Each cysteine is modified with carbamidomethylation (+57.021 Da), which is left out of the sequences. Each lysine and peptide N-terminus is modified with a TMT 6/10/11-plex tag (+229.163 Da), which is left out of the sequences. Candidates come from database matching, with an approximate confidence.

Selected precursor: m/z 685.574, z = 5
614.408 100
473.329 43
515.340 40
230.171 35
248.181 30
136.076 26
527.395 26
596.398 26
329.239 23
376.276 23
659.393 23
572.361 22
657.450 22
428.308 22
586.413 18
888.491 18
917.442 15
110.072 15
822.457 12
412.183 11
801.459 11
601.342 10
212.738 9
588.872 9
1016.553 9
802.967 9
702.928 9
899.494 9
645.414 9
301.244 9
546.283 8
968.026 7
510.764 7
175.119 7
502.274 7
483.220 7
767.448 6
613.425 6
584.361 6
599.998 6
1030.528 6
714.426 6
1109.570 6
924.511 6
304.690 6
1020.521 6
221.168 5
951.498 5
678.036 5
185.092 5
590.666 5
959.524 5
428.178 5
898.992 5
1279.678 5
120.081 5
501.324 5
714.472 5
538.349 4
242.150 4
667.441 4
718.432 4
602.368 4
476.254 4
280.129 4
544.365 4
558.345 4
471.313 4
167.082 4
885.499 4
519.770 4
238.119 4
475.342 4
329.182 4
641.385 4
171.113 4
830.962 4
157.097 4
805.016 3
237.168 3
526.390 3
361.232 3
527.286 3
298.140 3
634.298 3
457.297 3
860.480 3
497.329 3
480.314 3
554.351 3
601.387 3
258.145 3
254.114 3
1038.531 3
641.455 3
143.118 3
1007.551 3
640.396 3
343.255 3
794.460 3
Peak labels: 376.28 y(1), 475.34 y(2), 718.43 y(4), 538.35 y(5)^2, 588.87 y(6)^2, 645.41 y(7)^2, 702.93 y(8)^2, 767.45 y(9)^2, 802.97 y(10)^2, 860.48 y(11)^2, 924.51 y(13)^2, 968.03 y(14)^2, 1016.55 y(15)^2, 678.04 y(15)^3, 501.32 b(3), 602.37 b(4), 659.39 b(5), 822.46 b(6), 951.50 b(7), 1038.53 b(8), 1109.57 b(9), 1279.68 b(11), 572.36 y(3)-17, 794.46 y(10)-17^2, 1007.55 y(15)-18^2, 584.36 b(4)-18, 641.39 b(5)-18, 1020.52 b(8)-18, 473.33 a(3), 242.15 internal AVA, 258.15 internal SAV, 329.18 internal SAVA, 428.18 internal PSAGD, 136.08 immonium Y, 230.17 whole tag
Possible identities:
1) GLTTGYESAVAIPSAGDAEDLTKENVK, confident
Mods: only the fixed ones; Formula: C141[13C]12H250N33[15N]3O51; Calculated monoisotopic mass: 3422.8389 Da; Intensity explained: 35%; Bonds covered: 21 of 26; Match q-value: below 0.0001; Organism: Synechococcus elongatus; Neutral mass: 3422.834 Da

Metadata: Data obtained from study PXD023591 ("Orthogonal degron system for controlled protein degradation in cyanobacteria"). Species of origin: Synechococcus elongatus PCC 7942 = FACHB-805. The study installs and optimizes an orthogonal degron system for inducible, controlled protein degradation in the cyanobacterium Synechococcus elongatus PCC 7942. Proteome-wide effects were assessed by TMT-labelled quantitative proteomics comparing uninduced cultures with cultures induced for 2 h and 4 h, three replicates each, all multiplexed in one run. The sample: strain: PCC 7942; method: TMT labelling, nanoLC-MS/MS Q Exactive HF-X, HCD DDA; mixed conditions: uninduced, 2 h induced, 4 h induced degron system (3 replicates each). Protein cleavage by trypsin.